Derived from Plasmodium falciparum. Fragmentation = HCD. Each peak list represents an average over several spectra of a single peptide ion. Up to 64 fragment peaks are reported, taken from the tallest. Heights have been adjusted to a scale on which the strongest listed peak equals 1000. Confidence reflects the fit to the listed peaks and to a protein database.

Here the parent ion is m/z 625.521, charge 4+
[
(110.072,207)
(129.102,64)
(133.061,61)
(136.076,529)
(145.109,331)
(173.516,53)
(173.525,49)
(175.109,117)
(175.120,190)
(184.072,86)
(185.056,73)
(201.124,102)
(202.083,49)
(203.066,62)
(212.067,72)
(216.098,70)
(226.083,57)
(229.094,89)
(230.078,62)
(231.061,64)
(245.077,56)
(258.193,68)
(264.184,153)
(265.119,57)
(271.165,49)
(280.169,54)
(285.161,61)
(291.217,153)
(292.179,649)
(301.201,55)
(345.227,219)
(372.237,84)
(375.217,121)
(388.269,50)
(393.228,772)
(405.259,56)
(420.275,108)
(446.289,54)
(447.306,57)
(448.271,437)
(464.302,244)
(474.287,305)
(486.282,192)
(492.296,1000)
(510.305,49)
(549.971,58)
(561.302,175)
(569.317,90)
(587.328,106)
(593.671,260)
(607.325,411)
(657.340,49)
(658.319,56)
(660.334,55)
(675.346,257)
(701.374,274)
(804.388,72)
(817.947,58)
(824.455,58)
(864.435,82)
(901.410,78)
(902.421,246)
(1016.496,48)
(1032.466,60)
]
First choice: [iTRAQ4plex]-LNNTNYEDDDENNENSEGIR, probability 0.99
Modified residues: an iTRAQ 4-plex tag on the N-terminus
Chemical formula: C96[13C]3H151N30[15N]O45
Monoisotopic mass: 2498.0551 Da
Explained intensity: 29%
Residues whose order the peaks leave open: E7-E11, S16-E17, G18-I19
What each peak is:
136.076 → imm. Y
145.109 → cleaved tag
701.374 → b5
675.346 → y6
345.227 → y3
486.282 → b3
175.120 → y1
561.302 → y5
587.328 → b4
569.317 → b4-H2O
372.237 → b2
864.435 → b6
901.410 → y8-NH3
804.388 → y7
258.193 → b1
1032.466 → y9
658.319 → y6-NH3
657.340 → y6-H2O